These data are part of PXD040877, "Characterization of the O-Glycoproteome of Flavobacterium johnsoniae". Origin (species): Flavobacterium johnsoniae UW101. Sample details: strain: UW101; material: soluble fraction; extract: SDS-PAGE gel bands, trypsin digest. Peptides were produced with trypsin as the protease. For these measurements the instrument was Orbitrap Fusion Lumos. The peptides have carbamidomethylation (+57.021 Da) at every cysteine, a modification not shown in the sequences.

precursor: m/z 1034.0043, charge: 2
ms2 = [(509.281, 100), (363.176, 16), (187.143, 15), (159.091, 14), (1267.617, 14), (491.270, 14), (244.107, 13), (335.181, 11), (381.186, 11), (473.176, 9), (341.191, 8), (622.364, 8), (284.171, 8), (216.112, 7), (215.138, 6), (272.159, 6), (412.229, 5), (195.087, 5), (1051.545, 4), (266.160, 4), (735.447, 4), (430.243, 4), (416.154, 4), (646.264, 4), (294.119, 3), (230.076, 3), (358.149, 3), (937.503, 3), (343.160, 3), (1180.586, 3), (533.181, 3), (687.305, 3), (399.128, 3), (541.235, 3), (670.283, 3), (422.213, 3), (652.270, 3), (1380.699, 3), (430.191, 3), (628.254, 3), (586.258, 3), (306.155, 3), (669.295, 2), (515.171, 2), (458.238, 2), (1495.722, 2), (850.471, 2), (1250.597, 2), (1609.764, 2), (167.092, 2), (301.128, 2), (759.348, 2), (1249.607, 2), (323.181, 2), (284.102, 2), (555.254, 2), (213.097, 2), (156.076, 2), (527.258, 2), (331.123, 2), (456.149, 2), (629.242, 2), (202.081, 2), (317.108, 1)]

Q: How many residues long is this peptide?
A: Peptide length = 19 residues.

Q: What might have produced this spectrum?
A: TLGWNDISENSDLIPAGHK
Confidence in the match: 99%

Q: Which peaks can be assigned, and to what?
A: y2 = 284.17, y3 = 341.19, y4 = 412.23, y5 = 509.28, y6 = 622.36, y7 = 735.45, y8 = 850.47, y9 = 937.50, y10 = 1051.55, y11 = 1180.59, y12 = 1267.62, y13 = 1380.70, y14 = 1495.72, y15 = 1609.76, b2 = 215.14, b3 = 272.16, b4 = 458.24, b6 = 687.31, y2-H2O = 266.16, y3-H2O = 323.18, y12-H2O = 1249.61, y12-NH3 = 1250.60, b5-NH3 = 555.25, b6-H2O = 669.30, b6-NH3 = 670.28, a2 = 187.14, a4 = 430.24, int. GH-CO = 167.09, int. GH = 195.09, int. NS = 202.08, int. GW-CO = 216.11, int. ND = 230.08, int. GW = 244.11, int. WN = 301.13, int. NSD = 317.11, int. SEN = 331.12, int. NDI = 343.16, int. GWN = 358.15, int. PAGH = 363.18, int. WND = 416.15, int. NDIS = 430.19, int. GWND = 473.18, imm. W = 159.09

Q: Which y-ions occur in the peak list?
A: y2, y3, y4, y5, y6, y7, y8, y9, y10, y11, y12, y13, y14 and y15.

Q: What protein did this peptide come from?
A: Methionine--tRNA ligase (metG, A5FLM7), residues 544 to 562.